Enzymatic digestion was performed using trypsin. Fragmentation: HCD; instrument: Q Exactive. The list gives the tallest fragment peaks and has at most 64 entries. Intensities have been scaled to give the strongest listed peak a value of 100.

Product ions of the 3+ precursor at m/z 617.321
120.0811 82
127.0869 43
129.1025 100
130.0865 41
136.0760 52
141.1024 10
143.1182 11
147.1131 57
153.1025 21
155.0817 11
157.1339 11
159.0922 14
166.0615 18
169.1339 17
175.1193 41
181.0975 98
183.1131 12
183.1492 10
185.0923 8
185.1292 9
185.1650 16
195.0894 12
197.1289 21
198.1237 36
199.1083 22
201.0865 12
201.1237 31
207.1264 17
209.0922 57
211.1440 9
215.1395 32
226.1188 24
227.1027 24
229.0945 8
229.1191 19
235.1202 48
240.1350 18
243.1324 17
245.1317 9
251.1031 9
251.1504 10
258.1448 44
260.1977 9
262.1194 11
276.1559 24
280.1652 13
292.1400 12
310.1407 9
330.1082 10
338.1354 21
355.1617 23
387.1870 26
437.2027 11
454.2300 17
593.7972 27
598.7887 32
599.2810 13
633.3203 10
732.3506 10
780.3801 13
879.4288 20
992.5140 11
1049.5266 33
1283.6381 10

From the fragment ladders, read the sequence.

Charge 3+ and m/z 617.321 put the neutral mass of the precursor at 1848.941 Da.

y ions, from the C-terminus, starting at water plus a proton (19.018):
y1 147.1131: +128.0953 = K
y2 276.1559: +129.0428 = E
y? 732.3506: +456.1947 = an open gap
y? 879.4288: +147.0782 = F
y? 992.5140: +113.0852 = L/I
y? 1049.5266: +57.0126 = G
y? 1283.6381: +234.1115 = a gap that could be A + Y, or F + S, or H + P
Subtracting the last y ion from MH+: 566.31 = an open gap

Series: b; read from: N-terminus; start: a proton (1.007):
b? 155.0817: +154.0744 = a gap that could be G + P
b? 226.1188: +71.0371 = A
b? 355.1617: +129.0429 = E
b? 454.2300: +99.0683 = V

b 454.2300 plus y 1283.6381 differs from the neutral mass plus two protons by 113.09 = L/I

So far the sequence reads <gap 154.0744>AEVL<gap 234.1115>GLF<gap 456.1947>EK, with masses in place of the unread parts. Each L may be isoleucine.

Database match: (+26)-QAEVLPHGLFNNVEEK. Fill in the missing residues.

(+26)-Q accounts for the 154.0744 gap (calc. 154.074).
PH accounts for the 234.1115 gap (calc. 234.112).
NNVE accounts for the 456.1947 gap (calc. 456.197).
Calculated mass 1848.937 Da; observed 1848.941 Da.

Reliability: 90%
Annotation: [(120.0811, "immonium F"), (127.0869, "a1"), (129.1025, "y1-H2O"), (130.0865, "y1-NH3"), (147.1131, "y1"), (155.0817, "b1"), (183.1492, "internal LP-CO"), (195.0894, "internal HG"), (198.1237, "a2"), (201.0865, "internal AE"), (201.1237, "internal EV-CO"), (207.1264, "internal PH-CO"), (209.0922, "b2-NH3"), (211.1440, "internal LP"), (226.1188, "b2"), (229.0945, "internal NN"), (229.1191, "internal EV"), (235.1202, "internal PH"), (258.1448, "y2-H2O"), (262.1194, "internal FN"), (276.1559, "y2"), (292.1400, "internal PHG"), (338.1354, "b3-NH3"), (355.1617, "b3"), (387.1870, "y3-H2O"), (437.2027, "b4-NH3"), (454.2300, "b4"), (593.7972, "y10 2+"), (633.3203, "y11-H2O 2+"), (732.3506, "y6"), (879.4288, "y7"), (992.5140, "y8"), (1049.5266, "y9"), (1283.6381, "y11")]